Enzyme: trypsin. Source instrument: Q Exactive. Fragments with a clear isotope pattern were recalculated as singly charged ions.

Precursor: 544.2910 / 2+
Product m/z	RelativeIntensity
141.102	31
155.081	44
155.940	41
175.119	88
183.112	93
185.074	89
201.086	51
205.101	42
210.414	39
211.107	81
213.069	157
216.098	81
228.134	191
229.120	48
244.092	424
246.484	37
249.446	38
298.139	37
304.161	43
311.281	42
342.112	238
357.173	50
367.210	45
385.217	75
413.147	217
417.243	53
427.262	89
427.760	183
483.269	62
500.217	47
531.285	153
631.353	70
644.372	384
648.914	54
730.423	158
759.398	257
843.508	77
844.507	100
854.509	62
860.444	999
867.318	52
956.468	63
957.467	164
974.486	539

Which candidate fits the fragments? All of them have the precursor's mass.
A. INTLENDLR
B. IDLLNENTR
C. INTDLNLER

Select C (INTDLNLER).

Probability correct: 99%
Peak identities:
- 175.119: y1
- 304.161: y2
- 417.243: y3
- 531.285: y4
- 644.372: y5
- 759.398: y6
- 860.444: y7
- 974.486: y8
- 228.134: b2
- 957.467: y8-17
- 211.107: b2-17
- 216.098: NT internal
- 229.120: DL internal